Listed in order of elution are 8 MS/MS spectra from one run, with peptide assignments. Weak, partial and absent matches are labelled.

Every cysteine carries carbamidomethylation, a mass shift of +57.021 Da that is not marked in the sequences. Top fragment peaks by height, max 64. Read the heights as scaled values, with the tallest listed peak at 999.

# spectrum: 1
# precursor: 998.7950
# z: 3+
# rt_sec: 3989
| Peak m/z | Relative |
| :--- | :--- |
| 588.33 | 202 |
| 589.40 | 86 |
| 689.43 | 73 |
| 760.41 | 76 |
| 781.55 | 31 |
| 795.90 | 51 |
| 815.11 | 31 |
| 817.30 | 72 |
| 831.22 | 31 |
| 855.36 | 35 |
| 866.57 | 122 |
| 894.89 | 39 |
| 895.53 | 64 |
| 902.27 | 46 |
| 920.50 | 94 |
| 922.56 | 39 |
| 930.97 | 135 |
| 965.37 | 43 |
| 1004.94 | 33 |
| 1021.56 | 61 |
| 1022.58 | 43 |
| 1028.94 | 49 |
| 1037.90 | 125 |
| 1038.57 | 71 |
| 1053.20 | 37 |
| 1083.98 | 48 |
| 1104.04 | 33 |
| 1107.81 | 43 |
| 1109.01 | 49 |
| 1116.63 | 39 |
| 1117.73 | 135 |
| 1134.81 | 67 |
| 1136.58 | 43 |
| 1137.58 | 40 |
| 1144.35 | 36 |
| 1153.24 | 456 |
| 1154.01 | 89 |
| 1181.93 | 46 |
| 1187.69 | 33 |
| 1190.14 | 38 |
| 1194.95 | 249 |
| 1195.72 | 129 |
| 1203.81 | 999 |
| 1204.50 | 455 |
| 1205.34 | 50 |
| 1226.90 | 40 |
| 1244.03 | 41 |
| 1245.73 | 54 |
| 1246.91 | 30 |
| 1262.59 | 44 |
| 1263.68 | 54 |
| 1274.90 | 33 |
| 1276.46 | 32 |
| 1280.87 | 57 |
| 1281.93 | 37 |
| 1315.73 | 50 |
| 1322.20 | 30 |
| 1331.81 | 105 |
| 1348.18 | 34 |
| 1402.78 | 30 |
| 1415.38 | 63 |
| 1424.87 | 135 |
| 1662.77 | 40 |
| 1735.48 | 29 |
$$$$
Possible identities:
1. VQN[Deamidated]HCQEPYYQAAAAGALTCATPGTWK - 35%
2. VQNHCQEPYYQ[Deamidated]AAAAGALTCATPGTWK - 20%
3. VQNHCQ[Deamidated]EPYYQAAAAGALTCATPGTWK - 15%
4. VQ[Deamidated]NHCQEPYYQAAAAGALTCATPGTWK - 15%
The fragments leave the site open.
From protein: Complement C1r subcomponent-like protein (C1RL, Q9NZP8)
Peak annotations under the best match: 588.33 y5, 589.40 y5 M+1, 689.43 y6, 795.90 b13^2, 895.53 b16^2, 920.50 y8, 930.97 b17^2, 1021.56 y9, 1022.58 y9 M+1, 1037.90 b19^2, 1116.63 y10-H2O, 1117.73 y10-NH3 or b20^2, 1153.24 b21^2, 1187.69 y11-H2O, 1194.95 b22-H2O^2, 1203.81 b22^2, 1245.73 y12-NH3, 1246.91 y12-NH3 M+1, 1262.59 y12, 1315.73 y13-H2O, 1331.81 b25^2, 1424.87 b26^2

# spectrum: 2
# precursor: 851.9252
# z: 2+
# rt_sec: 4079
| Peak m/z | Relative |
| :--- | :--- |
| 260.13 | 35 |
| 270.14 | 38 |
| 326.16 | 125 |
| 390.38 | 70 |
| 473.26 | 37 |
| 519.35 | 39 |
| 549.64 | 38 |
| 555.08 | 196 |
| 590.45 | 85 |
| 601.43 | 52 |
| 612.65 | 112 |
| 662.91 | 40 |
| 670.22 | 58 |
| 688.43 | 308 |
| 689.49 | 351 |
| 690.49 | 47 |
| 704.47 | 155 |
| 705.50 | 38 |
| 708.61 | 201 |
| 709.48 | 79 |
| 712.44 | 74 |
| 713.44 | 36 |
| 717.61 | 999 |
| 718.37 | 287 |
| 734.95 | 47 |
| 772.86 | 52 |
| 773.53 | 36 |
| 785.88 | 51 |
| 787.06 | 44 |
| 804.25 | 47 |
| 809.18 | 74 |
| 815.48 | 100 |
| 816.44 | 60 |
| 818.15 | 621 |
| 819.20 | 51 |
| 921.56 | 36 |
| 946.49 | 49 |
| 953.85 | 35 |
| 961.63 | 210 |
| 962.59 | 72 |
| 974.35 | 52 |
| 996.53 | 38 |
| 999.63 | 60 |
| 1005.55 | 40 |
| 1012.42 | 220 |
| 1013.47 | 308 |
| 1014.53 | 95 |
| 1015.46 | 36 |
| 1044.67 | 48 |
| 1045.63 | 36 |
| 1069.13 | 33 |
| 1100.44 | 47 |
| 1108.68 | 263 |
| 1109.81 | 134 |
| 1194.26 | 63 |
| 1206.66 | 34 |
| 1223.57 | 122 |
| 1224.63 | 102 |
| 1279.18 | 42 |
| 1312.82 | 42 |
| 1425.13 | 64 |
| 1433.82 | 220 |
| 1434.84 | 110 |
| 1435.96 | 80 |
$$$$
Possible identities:
1. [Formyl]-LQPLDFKENAEQSR - 85%
From protein: Antithrombin-III (SERPINC1, P01008)
Peak annotations: 270.14 b2, 390.38 y3, 519.35 y4, 555.08 y9^2, 590.45 y5, 612.65 y10^2, 704.47 y6, 705.50 y6 M+1, 708.61 y12-H2O^2, 717.61 y12^2, 815.48 y7-H2O, 961.63 y8, 962.59 y8 M+1, 999.63 b8, 1108.68 y9, 1109.81 y9 M+1, 1206.66 y10-NH3, 1223.57 y10, 1224.63 y10 M+1, 1433.82 y12, 1434.84 y12 M+1

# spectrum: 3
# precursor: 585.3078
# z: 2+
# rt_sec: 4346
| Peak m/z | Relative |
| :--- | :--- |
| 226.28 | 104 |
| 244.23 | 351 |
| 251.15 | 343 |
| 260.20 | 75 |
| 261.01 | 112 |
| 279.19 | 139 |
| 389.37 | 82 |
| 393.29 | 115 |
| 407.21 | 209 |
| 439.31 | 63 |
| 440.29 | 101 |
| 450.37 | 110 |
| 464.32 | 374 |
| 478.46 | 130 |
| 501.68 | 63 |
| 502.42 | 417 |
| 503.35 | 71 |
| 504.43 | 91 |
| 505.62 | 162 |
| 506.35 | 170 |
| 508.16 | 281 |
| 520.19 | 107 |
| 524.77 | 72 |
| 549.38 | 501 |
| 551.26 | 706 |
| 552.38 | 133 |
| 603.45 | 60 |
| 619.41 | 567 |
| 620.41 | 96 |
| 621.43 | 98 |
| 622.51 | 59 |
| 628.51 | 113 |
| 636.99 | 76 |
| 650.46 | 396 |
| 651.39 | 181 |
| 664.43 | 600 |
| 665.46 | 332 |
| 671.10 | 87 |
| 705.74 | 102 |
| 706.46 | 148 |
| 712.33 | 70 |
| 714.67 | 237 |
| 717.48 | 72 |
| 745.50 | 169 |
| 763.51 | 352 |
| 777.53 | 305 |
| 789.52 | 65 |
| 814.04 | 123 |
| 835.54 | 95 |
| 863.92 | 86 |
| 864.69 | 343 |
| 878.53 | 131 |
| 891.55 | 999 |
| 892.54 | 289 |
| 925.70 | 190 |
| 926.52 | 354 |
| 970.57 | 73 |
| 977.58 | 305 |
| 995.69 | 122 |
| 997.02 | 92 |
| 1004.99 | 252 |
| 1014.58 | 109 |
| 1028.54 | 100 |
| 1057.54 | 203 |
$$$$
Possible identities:
1. [Formyl]-HINIDQFVR - 80%
Peak annotations: 251.15 a2, 279.19 b2, 389.37 y6^2, 393.29 b3, 506.35 b4, 549.38 y4, 603.45 b5-H2O, 621.43 b5, 664.43 y5, 665.46 y5 M+1, 777.53 y6, 878.53 b7-H2O, 891.55 y7, 892.54 y7 M+1, 977.58 b8-H2O, 995.69 b8

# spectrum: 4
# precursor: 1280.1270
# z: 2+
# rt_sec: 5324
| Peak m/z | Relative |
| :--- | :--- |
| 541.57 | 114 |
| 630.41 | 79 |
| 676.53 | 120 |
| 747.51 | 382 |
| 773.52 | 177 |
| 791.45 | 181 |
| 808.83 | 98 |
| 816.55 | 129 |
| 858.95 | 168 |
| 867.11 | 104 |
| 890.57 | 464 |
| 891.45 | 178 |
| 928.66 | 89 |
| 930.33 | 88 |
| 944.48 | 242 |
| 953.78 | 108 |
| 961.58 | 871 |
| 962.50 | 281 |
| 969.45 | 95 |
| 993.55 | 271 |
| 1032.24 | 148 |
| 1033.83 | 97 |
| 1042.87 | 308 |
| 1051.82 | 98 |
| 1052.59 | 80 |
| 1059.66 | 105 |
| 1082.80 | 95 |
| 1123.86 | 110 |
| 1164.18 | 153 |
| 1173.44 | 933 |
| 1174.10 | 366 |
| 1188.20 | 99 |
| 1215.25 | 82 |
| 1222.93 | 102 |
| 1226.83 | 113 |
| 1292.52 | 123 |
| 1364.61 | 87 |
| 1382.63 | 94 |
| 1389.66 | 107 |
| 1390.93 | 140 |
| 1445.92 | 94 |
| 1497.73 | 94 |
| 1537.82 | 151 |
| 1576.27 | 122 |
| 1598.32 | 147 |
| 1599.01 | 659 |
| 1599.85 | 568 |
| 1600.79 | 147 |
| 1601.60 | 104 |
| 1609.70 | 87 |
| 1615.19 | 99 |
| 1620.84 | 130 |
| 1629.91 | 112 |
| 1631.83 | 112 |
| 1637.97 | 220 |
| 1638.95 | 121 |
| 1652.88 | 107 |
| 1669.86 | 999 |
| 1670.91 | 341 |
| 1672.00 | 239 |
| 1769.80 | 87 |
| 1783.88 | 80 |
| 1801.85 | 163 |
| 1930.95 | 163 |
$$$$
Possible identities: none found

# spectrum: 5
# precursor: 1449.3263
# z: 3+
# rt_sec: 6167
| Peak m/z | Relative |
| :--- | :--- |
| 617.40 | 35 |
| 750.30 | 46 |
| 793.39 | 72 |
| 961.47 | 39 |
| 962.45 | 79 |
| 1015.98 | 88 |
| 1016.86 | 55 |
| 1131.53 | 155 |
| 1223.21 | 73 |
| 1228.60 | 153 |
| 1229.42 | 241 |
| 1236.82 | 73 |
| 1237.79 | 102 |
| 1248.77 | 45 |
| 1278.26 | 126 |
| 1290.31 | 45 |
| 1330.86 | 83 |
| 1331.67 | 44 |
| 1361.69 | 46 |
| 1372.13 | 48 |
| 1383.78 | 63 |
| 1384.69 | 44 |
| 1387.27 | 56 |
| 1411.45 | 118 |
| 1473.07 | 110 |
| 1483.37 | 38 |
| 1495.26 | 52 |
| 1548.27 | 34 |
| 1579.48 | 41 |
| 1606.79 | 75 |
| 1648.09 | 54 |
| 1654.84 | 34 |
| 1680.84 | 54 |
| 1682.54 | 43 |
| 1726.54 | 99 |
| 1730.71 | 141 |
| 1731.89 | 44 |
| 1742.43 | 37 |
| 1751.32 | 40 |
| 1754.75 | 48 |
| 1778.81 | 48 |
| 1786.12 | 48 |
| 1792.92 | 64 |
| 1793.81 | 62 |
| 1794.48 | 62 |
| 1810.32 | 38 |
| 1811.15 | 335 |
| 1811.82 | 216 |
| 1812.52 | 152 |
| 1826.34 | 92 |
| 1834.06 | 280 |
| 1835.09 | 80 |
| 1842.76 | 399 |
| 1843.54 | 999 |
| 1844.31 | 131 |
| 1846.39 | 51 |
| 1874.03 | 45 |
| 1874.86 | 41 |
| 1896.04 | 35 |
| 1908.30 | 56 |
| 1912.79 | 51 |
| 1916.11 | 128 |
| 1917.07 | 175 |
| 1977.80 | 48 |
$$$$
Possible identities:
1. DTANLFPQTSLTLHM[Oxidation]WPDTEGTFN[Deamidated]VECLTTDHYTGGMK - 55%
2. DTANLFPQTSLTLHM[Oxidation]WPDTEGTFNVECLTTDHYTGGMK isolated at M+1 - 20%
The 1 Da shift has two readings: isotope or deamidation.
Peak annotations under the best match: 793.39 y7, 1131.53 y20^2, 1237.79 y22^2, 1278.26 y33^3, 1330.86 y23^2, 1383.78 y12, 1411.45 y37^3, 1473.07 y25^2 or b26-H2O^2, 1726.54 y15, 1730.71 y30^2, 1794.48 y31^2, 1834.06 y32-H2O^2, 1842.76 y32^2, 1916.11 y33^2, 1977.80 b34^2

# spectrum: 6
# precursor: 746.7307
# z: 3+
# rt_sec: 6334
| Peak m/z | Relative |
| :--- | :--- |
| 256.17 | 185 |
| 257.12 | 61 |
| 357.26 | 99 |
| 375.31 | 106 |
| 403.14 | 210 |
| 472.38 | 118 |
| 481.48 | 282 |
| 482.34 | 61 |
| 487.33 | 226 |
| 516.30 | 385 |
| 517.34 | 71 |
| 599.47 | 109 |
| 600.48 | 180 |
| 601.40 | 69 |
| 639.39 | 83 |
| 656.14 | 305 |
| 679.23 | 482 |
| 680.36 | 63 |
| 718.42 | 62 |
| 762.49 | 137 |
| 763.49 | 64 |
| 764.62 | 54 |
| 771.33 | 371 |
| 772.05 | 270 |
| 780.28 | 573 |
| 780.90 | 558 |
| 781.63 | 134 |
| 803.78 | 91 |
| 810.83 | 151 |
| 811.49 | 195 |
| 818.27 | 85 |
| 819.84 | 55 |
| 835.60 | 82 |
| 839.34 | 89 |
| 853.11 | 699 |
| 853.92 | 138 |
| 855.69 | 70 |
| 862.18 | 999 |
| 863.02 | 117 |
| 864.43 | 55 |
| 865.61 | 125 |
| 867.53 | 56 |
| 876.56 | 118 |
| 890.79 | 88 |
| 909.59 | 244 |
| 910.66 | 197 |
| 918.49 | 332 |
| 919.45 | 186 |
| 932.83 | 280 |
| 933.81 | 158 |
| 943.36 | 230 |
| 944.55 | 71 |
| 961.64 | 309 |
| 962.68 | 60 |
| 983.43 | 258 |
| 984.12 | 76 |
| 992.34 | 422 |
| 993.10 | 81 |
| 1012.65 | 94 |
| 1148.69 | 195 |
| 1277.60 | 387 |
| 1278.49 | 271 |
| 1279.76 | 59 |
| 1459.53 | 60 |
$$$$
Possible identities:
1. [Formyl]-QVFLYPEKDEPTYILNIK - 90%
From protein: Apolipoprotein B-100 (APOB, P04114)
Peak annotations: 256.17 b2, 357.26 y3-NH3, 375.31 a3, 403.14 b3, 481.48 y8^2, 487.33 y4, 516.30 b4, 600.48 y5, 601.40 y5 M+1, 639.39 b10^2, 679.23 b5, 680.36 b5 M+1, 780.28 y13^2, 810.83 b13-H2O^2, 819.84 b13^2, 853.11 y14-H2O^2, 862.18 y14^2, 864.43 y7, 867.53 b14-H2O^2, 876.56 b14^2, 909.59 y15-H2O^2, 918.49 y15^2, 932.83 b15^2, 961.64 y8, 962.68 y8 M+1, 992.34 y16^2, 1148.69 b9, 1277.60 b10, 1278.49 b10 M+1

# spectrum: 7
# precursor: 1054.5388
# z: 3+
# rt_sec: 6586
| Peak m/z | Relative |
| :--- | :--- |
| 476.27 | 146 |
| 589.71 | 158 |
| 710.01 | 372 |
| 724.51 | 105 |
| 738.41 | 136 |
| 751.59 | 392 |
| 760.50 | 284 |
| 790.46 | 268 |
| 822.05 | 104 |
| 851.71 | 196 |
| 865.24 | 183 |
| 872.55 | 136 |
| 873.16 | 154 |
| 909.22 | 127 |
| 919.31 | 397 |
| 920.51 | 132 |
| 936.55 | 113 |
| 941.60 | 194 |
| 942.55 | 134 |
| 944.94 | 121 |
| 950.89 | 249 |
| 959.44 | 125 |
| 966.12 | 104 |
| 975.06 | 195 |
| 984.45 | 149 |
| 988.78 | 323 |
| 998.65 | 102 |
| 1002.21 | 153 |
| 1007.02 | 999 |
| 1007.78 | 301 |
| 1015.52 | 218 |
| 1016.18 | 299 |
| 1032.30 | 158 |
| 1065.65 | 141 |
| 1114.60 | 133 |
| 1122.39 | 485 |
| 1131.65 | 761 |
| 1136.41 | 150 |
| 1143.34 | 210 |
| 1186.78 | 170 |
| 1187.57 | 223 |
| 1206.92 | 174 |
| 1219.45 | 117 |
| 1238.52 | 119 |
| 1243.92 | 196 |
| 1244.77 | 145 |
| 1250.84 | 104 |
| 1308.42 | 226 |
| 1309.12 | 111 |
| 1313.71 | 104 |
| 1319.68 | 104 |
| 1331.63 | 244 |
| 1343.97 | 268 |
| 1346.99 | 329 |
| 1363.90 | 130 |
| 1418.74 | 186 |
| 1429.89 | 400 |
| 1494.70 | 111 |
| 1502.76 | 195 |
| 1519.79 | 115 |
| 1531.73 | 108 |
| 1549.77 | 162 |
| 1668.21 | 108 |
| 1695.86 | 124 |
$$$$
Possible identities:
1. S[Formyl]ILQM[Oxidation]SLDHHIVTPLTSLVIENEAGDER - 25%
2. [Formyl]-SILQM[Oxidation]SLDHHIVTPLTSLVIENEAGDER - 20%
3. SILQM[Oxidation]S[Formyl]LDHHIVTPLTSLVIENEAGDER - 10%
The fragments leave the site open.
Peak annotations under the best match: 476.27 y4, 710.01 b12^2, 760.50 b13^2, 790.46 y7, 822.05 y15^2, 872.55 y16^2 or b23^3, 919.31 y8, 959.44 b17^2, 1007.02 b18-H2O^2, 1015.52 y9-NH3, 1016.18 b18^2, 1032.30 y9, 1065.65 b19^2, 1114.60 y10-NH3, 1122.39 b20^2, 1131.65 y10, 1186.78 b21^2, 1243.92 b22^2, 1308.42 b23^2, 1313.71 y12-H2O, 1319.68 b11, 1331.63 y12, 1343.97 b24^2, 1346.99 y24^2, 1418.74 b12, 1429.89 b26^2, 1494.70 b27^2, 1502.76 b13-NH3, 1519.79 b13

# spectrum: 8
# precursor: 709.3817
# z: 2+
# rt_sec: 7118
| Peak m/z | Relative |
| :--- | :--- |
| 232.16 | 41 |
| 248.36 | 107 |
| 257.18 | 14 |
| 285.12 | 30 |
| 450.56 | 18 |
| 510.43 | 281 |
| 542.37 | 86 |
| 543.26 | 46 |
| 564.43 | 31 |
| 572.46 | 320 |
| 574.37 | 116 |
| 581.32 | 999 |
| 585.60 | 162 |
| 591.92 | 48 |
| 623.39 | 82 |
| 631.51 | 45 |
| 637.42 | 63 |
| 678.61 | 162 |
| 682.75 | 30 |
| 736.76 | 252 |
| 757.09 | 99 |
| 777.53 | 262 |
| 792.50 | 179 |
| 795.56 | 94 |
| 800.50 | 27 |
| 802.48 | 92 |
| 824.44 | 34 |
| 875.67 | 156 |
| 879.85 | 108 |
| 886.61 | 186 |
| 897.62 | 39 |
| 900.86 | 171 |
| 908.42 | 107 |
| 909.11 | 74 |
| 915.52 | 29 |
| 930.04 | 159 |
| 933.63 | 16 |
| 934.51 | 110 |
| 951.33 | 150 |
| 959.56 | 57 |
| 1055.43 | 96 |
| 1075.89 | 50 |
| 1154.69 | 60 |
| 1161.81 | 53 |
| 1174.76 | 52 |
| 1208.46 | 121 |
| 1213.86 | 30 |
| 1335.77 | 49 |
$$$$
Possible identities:
1. [Formyl]-EVPLNTIIFMGR - 90%
From protein: Antithrombin-III (SERPINC1, P01008)
Peak annotations: 232.16 y2, 257.18 b2, 510.43 y4, 564.43 b5-NH3, 572.46 y10-H2O^2, 581.32 b5, 623.39 y5, 777.53 b7-H2O, 795.56 b7, 908.42 b8, 933.63 y8-H2O, 934.51 y8-NH3, 951.33 y8, 1055.43 b9, 1161.81 y10

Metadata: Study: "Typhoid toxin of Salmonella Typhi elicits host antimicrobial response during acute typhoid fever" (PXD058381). This sample is of Homo sapiens origin. Plasma proteomics of human participants challenged with wild-type toxigenic or toxin-negative Salmonella Typhi, compared with uninfected baseline samples. The study asks which host proteins are released in response to typhoid toxin during bacteraemia. Plasma immunodepleted of 14 abundant proteins (MARS-14), acetone precipitated, S-Trap trypsin digestion; nanoLC (125 min gradient, C18) on Orbitrap Elite, label-free quantification with MaxQuant. Experimental condition: material: blood plasma, immunodepleted of 14 abundant proteins. Digestion protease: trypsin. Measured on LTQ Orbitrap Elite (CID). Fragments were measured at unit resolution, so match them within 0.5 m/z.